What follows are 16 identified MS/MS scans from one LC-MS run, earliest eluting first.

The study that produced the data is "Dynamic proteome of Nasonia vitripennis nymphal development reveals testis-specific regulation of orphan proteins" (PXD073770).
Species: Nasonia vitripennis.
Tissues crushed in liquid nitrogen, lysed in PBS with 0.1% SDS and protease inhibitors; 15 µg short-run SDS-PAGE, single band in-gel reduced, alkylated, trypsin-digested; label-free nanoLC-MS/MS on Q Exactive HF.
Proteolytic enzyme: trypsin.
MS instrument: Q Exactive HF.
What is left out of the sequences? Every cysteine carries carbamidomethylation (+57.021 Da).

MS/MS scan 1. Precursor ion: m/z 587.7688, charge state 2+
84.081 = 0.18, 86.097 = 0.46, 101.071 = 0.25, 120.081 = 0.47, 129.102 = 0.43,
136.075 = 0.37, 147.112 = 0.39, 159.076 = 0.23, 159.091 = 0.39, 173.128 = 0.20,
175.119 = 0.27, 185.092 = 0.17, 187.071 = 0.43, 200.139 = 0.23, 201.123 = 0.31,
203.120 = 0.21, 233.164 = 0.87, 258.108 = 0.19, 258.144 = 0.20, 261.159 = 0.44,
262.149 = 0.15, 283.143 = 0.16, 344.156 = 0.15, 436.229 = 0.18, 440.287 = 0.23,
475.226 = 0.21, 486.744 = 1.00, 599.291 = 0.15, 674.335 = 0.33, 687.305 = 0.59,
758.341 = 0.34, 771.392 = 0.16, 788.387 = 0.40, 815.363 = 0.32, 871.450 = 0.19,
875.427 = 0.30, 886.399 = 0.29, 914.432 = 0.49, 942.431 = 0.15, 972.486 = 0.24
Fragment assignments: y1 (175.119) | y4 (475.226) | y6 (687.305) | y6(2+) (344.156) | y7 (758.341) | y8 (886.399) | imm. Q (101.071) | imm. W (159.091)
Proposed peptide: WTQAPDNGER isolated at M+1
Certainty: strong, 95%
Calculated monoisotopic mass: 1172.5210 Da | Order not fixed by the main ion series: W1-T2, P5-D6, N7-E9

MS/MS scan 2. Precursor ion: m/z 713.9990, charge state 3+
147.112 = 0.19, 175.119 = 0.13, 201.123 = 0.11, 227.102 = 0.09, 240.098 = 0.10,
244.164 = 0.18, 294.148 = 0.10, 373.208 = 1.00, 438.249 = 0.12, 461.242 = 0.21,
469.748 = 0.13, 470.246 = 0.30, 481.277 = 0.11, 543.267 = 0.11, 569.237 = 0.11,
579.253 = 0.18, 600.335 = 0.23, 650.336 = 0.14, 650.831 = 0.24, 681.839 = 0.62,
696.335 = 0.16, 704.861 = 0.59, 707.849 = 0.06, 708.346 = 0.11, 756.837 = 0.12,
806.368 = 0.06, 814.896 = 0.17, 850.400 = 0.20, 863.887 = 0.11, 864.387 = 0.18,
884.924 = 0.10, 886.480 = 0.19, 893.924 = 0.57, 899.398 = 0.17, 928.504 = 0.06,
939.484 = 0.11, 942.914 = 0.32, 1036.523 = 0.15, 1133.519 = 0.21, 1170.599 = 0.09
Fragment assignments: y1 (147.112) | y2 (244.164) | y5 (579.253) | y14(2+) (756.837) | y15(2+) (806.368) | y16(2+) (863.887) | y17(2+) (899.398) | y18(2+) (942.914) | y5-H3PO4 (481.277) | y13-H3PO4(2+) (650.336) | y14-H3PO4(2+) (707.849) | y16-H3PO4(2+) (814.896) | y17-H3PO4(2+) (850.400) | y18-H3PO4(2+) (893.924) | y16(2+) M+1 (864.387)
Proposed peptide: AAISADVDSSDKSDAKPAS[Phospho]PK
Certainty: strong, 85%
Other contenders: none of these (very weak, 15%)
Calculated monoisotopic mass: 2138.9733 Da | Order not fixed by the main ion series: A1-I3, D8-K16, P17-S19

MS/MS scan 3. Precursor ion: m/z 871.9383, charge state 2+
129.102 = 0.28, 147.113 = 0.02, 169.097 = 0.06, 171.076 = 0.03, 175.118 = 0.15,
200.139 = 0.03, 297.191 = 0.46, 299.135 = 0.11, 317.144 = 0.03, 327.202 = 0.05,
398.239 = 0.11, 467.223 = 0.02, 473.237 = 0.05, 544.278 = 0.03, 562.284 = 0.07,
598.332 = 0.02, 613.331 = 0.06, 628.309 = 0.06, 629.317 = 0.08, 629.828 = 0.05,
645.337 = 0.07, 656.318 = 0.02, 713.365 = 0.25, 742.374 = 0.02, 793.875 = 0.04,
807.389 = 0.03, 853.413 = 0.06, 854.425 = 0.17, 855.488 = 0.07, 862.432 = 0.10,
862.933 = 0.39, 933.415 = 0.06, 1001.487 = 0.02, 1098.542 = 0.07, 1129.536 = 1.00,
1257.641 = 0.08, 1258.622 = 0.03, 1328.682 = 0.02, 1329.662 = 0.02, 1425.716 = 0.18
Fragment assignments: y1 (175.118) | y7 (933.415) | y9 (1129.536) | y10 (1257.641) | y10(2+) (629.317) | y11 (1328.682) | y12 (1425.716) | y12(2+) (713.365) | b4 (317.144) | b7 (613.331) | y11-NH3(2+) (656.318) | b4-H2O (299.135) | b6-H2O (467.223) | p-H2O(2+) (862.432) | int. PA (169.097) | int. AK (200.139) | int. PAK (297.191) | int. TPAK (398.239) | p-H2O(2+) M+1 (862.933)
Proposed peptide: AGSTPAKPVNQEWSNR isolated at M+1
Certainty: strong, 90%
Calculated monoisotopic mass: 1740.8543 Da | Order not fixed by the main ion series: A1-T4, P8-V9, N10-N15

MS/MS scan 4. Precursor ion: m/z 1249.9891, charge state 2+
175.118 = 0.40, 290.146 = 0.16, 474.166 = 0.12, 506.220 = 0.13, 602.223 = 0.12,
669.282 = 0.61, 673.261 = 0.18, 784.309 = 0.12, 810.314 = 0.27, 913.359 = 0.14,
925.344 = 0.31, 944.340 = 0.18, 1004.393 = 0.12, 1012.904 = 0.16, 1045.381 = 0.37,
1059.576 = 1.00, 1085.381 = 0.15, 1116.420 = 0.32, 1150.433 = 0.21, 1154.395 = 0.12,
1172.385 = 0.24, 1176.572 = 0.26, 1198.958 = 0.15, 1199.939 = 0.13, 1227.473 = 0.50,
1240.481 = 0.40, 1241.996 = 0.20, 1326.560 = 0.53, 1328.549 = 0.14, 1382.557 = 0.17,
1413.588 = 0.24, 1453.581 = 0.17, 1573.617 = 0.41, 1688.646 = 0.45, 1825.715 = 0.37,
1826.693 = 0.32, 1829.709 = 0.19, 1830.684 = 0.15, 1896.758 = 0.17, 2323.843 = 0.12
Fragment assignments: y1 (175.118) | y2 (290.146) | y4 (506.220) | y5 (669.282) | y6 (784.309) | y7 (944.340) | y8 (1045.381) | y9 (1116.420) | y11 (1326.560) | y12 (1413.588) | y13 (1573.617) | y14 (1688.646) | y15 (1825.715) | y15(2+) (913.359) | y16 (1896.758) | y17(2+) (1012.904) | y19(2+) (1150.433) | y20(2+) (1198.958) | b4 (474.166) | b5 (602.223) | b6 (673.261) | b7 (810.314) | b8 (925.344) | b9 (1085.381) | b12 (1382.557) | b13 (1453.581) | b20 (2323.843) | y17-NH3(2+) (1004.393) | b10-H2O (1154.395) | p-H2O(2+) (1240.481)
Proposed peptide: TPCDQAHDCSPLATCDYSEDR isolated at M+1
Certainty: very strong, 99%
Calculated monoisotopic mass: 2496.9580 Da | Order not fixed by the main ion series: C3-D4, P11-L12, S18-E19

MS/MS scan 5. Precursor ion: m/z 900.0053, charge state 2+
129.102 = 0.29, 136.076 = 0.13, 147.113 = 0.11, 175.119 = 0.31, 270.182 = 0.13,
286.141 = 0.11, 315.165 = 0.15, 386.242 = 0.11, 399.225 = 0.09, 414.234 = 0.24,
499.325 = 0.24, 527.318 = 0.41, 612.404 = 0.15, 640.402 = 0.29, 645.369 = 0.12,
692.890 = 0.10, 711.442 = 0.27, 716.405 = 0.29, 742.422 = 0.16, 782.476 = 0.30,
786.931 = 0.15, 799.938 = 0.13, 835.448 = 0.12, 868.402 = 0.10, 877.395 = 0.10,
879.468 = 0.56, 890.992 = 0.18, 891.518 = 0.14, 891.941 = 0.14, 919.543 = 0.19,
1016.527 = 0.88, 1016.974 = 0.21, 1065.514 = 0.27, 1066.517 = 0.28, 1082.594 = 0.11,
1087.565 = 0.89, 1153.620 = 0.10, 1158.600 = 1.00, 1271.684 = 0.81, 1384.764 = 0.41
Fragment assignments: y1 (175.119) | y6 (645.369) | y7 (716.405) | y8 (879.468) | y9 (1016.527) | y10 (1087.565) | y11 (1158.600) | y12 (1271.684) | y13 (1384.764) | y13(2+) (692.890) | y14(2+) (742.422) | y15(2+) (799.938) | y16(2+) (835.448) | b3 (315.165) | b4 (414.234) | b5 (527.318) | b6 (640.402) | b7 (711.442) | b8 (782.476) | b9 (919.543) | b10 (1082.594) | a4 (386.242) | a5 (499.325) | a6 (612.404) | p-NH3(2+) (890.992) | int. ADV (286.141) | int. ADVI (399.225) | imm. Y (136.076)
Proposed peptide: KADVILAAHYASQAALR isolated at M+1
Certainty: very strong, 99%
Calculated monoisotopic mass: 1796.9897 Da | Order not fixed by the main ion series: S12-L16

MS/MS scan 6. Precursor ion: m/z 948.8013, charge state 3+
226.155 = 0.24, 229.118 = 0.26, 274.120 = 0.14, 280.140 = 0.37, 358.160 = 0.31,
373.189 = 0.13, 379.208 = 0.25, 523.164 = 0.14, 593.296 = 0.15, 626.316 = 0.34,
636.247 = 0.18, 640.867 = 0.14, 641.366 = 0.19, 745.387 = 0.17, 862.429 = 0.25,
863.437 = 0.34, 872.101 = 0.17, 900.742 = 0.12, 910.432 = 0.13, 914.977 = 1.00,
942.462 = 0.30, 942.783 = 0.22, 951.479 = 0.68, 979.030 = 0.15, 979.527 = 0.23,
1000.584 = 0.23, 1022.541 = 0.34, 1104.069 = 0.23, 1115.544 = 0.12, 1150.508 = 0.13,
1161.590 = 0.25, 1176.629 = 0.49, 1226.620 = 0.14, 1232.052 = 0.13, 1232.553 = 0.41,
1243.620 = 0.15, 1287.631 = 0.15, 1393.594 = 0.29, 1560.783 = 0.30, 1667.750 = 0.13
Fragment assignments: y4 (626.316) | y7 (951.479) | y9 (1176.629) | y12(2+) (745.387) | y15(2+) (914.977) | y16(2+) (979.030) | y17(2+) (1022.541) | y18(2+) (1104.069) | y19(2+) (1161.590) | y22(3+) (910.432) | b2 (229.118) | b3 (358.160) | b5 (636.247) | p-NH3(3+) (942.462) | int. KP (226.155) | int. DEYD (523.164) | y16(2+) M+1 (979.527)
Proposed peptide: IDEYDYSKPLEGQQPKPLDQHWR isolated at M+2
Certainty: very strong, 99%
Calculated monoisotopic mass: 2841.3722 Da | From protein: Succinate dehydrogenase [ubiquinone] flavoprotein subunit, mitochondrial (100119074, A0A7M6UDF0) | Order not fixed by the main ion series: P9-E11, G12-Q14, P15-K16, P17-D19, Q20-R23

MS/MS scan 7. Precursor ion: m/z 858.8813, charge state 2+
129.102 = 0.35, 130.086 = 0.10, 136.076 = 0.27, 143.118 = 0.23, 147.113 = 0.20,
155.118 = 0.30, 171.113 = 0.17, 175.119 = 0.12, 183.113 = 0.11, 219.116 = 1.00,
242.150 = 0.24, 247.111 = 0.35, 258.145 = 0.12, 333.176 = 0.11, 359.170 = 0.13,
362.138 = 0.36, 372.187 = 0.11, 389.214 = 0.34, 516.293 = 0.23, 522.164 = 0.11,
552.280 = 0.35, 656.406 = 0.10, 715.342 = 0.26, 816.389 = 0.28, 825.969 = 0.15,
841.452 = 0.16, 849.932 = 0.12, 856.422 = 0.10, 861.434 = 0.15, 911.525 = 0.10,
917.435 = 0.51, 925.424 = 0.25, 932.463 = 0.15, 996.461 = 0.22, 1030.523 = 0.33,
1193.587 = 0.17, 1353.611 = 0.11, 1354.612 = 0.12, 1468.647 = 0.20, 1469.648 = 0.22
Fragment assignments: y1 (147.113) | y3 (389.214) | y4 (552.280) | y5 (715.342) | y6 (816.389) | y7 (917.435) | y8 (1030.523) | y9 (1193.587) | y10 (1353.611) | y11 (1468.647) | b2 (247.111) | b3 (362.138) | b4 (522.164) | y1-H2O (129.102) | y1-NH3 (130.086) | y2-NH3 (258.145) | y3-NH3 (372.187) | b2-CH4SO (183.113) | a2 (219.116) | imm. Y (136.076) | y10 M+1 (1354.612) | y11 M+1 (1469.648)
Proposed peptide: M[Oxidation]VDCYLTTYYNQK isolated at M+2
Certainty: very strong, 99%
Calculated monoisotopic mass: 1713.7378 Da | Order not fixed by the main ion series: M1-V2, N11-Q12

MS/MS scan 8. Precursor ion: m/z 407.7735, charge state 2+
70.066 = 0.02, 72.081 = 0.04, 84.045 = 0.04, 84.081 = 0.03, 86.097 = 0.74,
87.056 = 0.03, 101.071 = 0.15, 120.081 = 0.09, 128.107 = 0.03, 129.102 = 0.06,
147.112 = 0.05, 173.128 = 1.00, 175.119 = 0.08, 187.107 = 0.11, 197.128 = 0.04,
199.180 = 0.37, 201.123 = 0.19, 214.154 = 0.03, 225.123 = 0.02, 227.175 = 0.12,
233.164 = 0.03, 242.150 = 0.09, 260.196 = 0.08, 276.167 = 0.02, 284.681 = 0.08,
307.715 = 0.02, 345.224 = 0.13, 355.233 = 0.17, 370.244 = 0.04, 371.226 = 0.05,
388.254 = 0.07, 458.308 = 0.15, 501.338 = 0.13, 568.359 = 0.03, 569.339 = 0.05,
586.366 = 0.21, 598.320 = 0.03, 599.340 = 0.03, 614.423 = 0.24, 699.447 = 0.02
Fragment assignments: y1 (147.112) | y2 (260.196) | y3 (388.254) | y4 (501.338) | y5 (614.423) | y5(2+) (307.715) | b2 (201.123) | y1-H2O (129.102) | y3-H2O (370.244) | y3-NH3 (371.226) | a2 (173.128) | int. II-CO (199.180) | int. LQ-CO (214.154) | int. II (227.175) | int. LQ (242.150) | int. ILQ (355.233) | imm. Q-NH3 (84.045) | imm. K-NH3 (84.081) | imm. L/I (86.097) | imm. Q (101.071)
Proposed peptide: SIILQLK
Certainty: strong, 85%
Other contenders: none of these (very weak, 15%)
Calculated monoisotopic mass: 813.5324 Da | Order not fixed by the main ion series: S1-I2

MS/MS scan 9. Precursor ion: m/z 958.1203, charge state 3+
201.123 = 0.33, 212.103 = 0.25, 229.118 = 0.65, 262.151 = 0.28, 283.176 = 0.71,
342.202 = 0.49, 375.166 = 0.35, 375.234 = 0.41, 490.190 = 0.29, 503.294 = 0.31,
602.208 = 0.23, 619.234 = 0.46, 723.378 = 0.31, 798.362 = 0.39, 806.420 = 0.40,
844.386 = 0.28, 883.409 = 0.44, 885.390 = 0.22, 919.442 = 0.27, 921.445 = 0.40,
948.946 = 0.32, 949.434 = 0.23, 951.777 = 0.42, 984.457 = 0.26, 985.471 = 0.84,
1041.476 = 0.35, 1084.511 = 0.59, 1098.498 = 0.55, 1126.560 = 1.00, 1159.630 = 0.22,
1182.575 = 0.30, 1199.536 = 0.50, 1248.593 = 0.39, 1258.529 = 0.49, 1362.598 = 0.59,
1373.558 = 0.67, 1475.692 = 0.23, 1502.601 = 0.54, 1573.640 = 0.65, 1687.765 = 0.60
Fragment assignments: y3 (375.234) | y7 (806.420) | y8 (921.445) | y9 (1084.511) | y10 (1199.536) | y11 (1362.598) | y12 (1475.692) | y14 (1687.765) | y14(2+) (844.386) | y17(2+) (985.471) | y20(2+) (1126.560) | y22(2+) (1248.593) | b2 (212.103) | b3 (375.166) | b4 (490.190) | b5 (619.234) | y21-NH3(2+) (1182.575) | b5-NH3 (602.208) | p-NH3(3+) (951.777) | int. SL (201.123) | int. DI (229.118) | int. PGK (283.176)
Proposed peptide: NPYDEPGKPGKPDIYDYDNMSVSLR isolated at M+2
Certainty: very strong, 99%
Calculated monoisotopic mass: 2869.3229 Da | Order not fixed by the main ion series: N1-P2, P6-K8, P9-K11, P12-D13, N19-V22, S23-R25

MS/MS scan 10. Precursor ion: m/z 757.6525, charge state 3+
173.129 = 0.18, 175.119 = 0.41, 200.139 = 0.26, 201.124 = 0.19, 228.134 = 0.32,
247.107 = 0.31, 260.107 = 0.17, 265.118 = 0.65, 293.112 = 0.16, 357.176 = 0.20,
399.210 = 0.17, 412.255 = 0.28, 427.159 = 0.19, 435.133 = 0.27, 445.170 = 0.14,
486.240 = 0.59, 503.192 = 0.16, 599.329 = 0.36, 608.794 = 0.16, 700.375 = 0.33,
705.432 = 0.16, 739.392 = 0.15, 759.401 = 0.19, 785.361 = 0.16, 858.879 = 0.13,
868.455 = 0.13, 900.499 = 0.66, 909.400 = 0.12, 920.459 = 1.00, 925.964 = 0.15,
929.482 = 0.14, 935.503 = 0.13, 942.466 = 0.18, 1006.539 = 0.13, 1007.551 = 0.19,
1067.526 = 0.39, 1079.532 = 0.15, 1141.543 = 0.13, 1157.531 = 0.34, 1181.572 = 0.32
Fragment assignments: y1 (175.119) | y3 (399.210) | y4 (486.240) | y5 (599.329) | y6 (700.375) | y8 (920.459) | y9 (1067.526) | y10 (1181.572) | y13(2+) (785.361) | y14(2+) (858.879) | y15(2+) (909.400) | b2 (293.112) | y7-H2O (739.392) | b3-H2O (435.133) | a2 (265.118) | int. LS-CO (173.129) | int. LN-CO (200.139) | int. LS (201.124) | int. LN (228.134) | int. CDLN (503.192)
Proposed peptide: EYCTM[Oxidation]CDLNFYGTLSSHR isolated at M+1
Certainty: very strong, 99%
Calculated monoisotopic mass: 2268.9238 Da | Order not fixed by the main ion series: E1-Y2, C6-L8, Y11-G12, S16-H17

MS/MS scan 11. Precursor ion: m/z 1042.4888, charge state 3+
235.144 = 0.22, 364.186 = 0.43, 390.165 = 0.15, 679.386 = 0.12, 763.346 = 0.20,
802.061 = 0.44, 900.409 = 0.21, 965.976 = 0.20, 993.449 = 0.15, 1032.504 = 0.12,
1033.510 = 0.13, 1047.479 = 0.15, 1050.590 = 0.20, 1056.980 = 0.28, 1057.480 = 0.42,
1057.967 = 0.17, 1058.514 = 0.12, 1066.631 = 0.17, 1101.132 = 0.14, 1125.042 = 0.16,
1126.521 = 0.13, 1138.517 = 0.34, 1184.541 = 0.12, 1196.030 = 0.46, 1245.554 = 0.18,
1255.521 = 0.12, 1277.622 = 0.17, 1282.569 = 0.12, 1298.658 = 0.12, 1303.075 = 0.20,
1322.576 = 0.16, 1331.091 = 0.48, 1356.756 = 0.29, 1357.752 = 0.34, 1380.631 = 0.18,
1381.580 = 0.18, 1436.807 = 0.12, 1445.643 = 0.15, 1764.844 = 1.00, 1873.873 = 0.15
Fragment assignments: y7 (763.346) | y8 (900.409) | y9 (1047.479) | y10 (1184.541) | y19(2+) (1056.980) | y20(2+) (1138.517) | y21(2+) (1196.030) | y22(2+) (1245.554) | y24(2+) (1331.091) | y25(2+) (1380.631) | b3 (364.186) | y24-NH3(2+) (1322.576) | y19(2+) M+1 (1057.480)
Proposed peptide: SIYVGNVDYGATAEELEQHFHGCGSINR isolated at M+2
Certainty: strong, 90%
Calculated monoisotopic mass: 3122.4152 Da | Order not fixed by the main ion series: S1-Y3, G5-N6, G10-Q18, G22-R28

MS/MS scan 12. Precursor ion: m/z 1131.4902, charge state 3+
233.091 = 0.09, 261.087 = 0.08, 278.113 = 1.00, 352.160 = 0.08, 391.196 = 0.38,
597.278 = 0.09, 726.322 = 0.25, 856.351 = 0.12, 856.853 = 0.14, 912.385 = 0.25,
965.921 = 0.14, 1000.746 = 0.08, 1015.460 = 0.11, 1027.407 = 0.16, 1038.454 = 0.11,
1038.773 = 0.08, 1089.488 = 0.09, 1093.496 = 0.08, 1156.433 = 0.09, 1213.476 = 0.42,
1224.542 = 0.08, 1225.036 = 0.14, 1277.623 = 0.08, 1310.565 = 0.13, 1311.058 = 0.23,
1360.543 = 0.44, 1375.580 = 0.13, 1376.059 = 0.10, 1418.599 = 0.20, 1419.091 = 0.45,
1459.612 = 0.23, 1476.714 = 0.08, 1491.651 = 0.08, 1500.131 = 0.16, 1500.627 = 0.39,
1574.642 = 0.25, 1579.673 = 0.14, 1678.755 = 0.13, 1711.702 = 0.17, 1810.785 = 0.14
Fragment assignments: y4 (597.278) | y5 (726.322) | y7 (912.385) | y8 (1027.407) | y10 (1213.476) | y11 (1360.543) | y12 (1459.612) | y13 (1574.642) | y14 (1711.702) | y14(2+) (856.351) | y15 (1810.785) | y20(2+) (1224.542) | y22(2+) (1310.565) | y24(2+) (1418.599) | y25(2+) (1500.131) | b2 (278.113) | b3 (391.196) | b13 (1579.673) | b14 (1678.755) | b16(2+) (965.921) | b17(2+) (1015.460) | b2-NH3 (261.087) | int. VHD (352.160) | y14(2+) M+1 (856.853) | y20(2+) M+1 (1225.036) | y22(2+) M+1 (1311.058) | y24(2+) M+1 (1419.091) | y25(2+) M+1 (1500.627)
Proposed peptide: YNIYSEGDCHNLIVHDVFGEDADEYVCR isolated at M+3
Certainty: very strong, 99%
Calculated monoisotopic mass: 3388.4401 Da | Order not fixed by the main ion series: Y1-N2, S5-E6, G7-D8, C9-I13, G19-E20, A22-D23, Y25-R28

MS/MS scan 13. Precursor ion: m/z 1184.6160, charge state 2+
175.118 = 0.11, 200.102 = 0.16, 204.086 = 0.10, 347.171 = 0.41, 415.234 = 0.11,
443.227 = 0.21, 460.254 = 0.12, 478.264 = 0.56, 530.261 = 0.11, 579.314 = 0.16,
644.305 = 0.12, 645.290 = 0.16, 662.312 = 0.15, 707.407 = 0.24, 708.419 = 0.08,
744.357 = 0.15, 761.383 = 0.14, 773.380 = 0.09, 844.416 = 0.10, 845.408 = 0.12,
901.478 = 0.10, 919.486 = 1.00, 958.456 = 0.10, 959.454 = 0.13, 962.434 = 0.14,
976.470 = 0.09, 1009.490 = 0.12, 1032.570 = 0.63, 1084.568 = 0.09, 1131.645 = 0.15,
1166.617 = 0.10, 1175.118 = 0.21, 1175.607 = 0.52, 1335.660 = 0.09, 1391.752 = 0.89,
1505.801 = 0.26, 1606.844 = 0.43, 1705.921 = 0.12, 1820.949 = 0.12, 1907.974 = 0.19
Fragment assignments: y4 (478.264) | y5 (579.314) | y6 (707.407) | y8 (919.486) | y9 (1032.570) | y10 (1131.645) | y12 (1391.752) | y13 (1505.801) | y14 (1606.844) | y15 (1705.921) | y16 (1820.949) | y17 (1907.974) | y19(2+) (1084.568) | b2 (200.102) | b3 (347.171) | b4 (460.254) | b6 (662.312) | b7 (761.383) | b9 (976.470) | b12 (1335.660) | y8-H2O (901.478) | b4-NH3 (443.227) | b5-NH3 (530.261) | b6-H2O (644.305) | b6-NH3 (645.290) | b7-NH3 (744.357) | b8-H2O (844.416) | b8-NH3 (845.408) | b9-H2O (958.456) | b9-NH3 (959.454) | p-H2O(2+) (1175.118) | p-NH3(2+) (1175.607)
Proposed peptide: QAFLSDVTNPYVLPDKTPSFK isolated at M+1
Certainty: very strong, 99%
Calculated monoisotopic mass: 2366.2158 Da | Order not fixed by the main ion series: Q1-A2, P10-Y11, P14-D15, P18-K21

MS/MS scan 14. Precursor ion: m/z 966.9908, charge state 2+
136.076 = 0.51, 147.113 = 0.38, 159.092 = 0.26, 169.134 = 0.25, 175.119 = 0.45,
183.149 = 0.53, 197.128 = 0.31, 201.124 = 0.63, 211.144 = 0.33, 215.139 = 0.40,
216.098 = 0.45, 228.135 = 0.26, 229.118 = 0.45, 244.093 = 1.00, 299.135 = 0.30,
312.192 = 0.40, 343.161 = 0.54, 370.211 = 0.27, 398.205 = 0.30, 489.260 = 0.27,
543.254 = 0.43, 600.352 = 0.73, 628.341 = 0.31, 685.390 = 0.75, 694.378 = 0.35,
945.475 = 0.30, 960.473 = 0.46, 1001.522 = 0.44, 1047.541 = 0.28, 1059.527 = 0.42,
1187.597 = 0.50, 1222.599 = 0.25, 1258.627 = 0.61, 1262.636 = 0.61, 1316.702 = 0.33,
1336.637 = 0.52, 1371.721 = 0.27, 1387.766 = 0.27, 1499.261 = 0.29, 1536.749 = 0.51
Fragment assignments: y1 (147.113) | y4 (489.260) | y6 (685.390) | y10 (1001.522) | y12 (1187.597) | y13 (1258.627) | y14 (1371.721) | b5-H2O (543.254) | a2 (215.139) | int. VQD (343.161)
Proposed peptide: ELGNFLADASSAAPVVQDK isolated at M+1
Certainty: strong, 90%
Calculated monoisotopic mass: 1930.9636 Da | Order not fixed by the main ion series: E1-F5, D8-A9, S10-A13, P14-V15, V16-D18

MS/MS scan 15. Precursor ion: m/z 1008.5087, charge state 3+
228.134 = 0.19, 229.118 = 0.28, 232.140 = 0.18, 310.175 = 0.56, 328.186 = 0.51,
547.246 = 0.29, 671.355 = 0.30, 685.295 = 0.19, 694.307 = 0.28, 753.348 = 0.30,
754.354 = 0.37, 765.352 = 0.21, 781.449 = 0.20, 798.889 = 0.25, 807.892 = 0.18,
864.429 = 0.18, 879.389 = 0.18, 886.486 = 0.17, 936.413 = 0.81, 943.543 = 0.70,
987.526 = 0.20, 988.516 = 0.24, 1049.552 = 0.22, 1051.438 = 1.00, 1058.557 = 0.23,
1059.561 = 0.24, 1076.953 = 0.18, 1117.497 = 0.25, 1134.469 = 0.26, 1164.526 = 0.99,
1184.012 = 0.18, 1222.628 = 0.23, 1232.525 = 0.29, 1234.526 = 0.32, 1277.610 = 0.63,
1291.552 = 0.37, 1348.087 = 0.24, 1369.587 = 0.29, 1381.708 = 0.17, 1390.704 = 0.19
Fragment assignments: y2 (232.140) | y5 (547.246) | y6 (694.307) | y7 (765.352) | y8 (879.389) | y9 (936.413) | y10 (1051.438) | y11 (1164.526) | y12 (1277.610) | y13 (1390.704) | b17-H2O(2+) (807.892) | b18-H2O(2+) (864.429)
Proposed peptide: GAGSIADAMADKTQLTTLILDGNAFGEEGR isolated at M+1
Certainty: strong, 85%
Other contenders: none of these (very weak, 15%)
Calculated monoisotopic mass: 3021.4713 Da | From protein: Ran-GTPase activating protein 1 C-terminal domain-containing protein (100122043, A0A7M7HD47) | Order not fixed by the main ion series: G1-T17, G26-E28, G29-R30

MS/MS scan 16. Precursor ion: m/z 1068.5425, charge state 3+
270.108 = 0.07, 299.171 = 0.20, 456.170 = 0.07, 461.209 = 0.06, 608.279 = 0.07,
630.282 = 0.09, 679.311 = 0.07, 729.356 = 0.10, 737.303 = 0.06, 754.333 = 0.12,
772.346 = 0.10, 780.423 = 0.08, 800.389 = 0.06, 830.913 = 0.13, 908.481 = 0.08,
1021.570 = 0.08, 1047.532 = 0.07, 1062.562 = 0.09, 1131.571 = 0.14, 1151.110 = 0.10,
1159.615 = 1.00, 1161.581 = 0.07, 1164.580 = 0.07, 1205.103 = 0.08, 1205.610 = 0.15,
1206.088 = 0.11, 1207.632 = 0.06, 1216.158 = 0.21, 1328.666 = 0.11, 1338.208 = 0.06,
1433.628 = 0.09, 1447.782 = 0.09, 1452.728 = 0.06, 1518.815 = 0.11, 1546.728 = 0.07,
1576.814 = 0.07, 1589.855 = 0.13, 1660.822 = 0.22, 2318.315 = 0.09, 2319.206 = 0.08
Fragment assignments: y6 (780.423) | y7 (908.481) | y8 (1021.570) | y12 (1447.782) | y13 (1518.815) | y14 (1589.855) | y22(2+) (1159.615) | y23(2+) (1216.158) | y28(2+) (1452.728) | b3 (299.171) | b8 (772.346) | y22-NH3(2+) (1151.110) | y23-NH3(2+) (1207.632) | b8-H2O (754.333)
Proposed peptide: NAIDDGSVIPGAGAFEVAANQALLQYKNEVK isolated at M+1
Certainty: strong, 90%
Calculated monoisotopic mass: 3201.6306 Da | From protein: T-complex protein 1 subunit zeta (100116924, A0A7M7G7V0) | Order not fixed by the main ion series: N1-I3, D4-V8, P10-V17, N20-L23, Y26-K31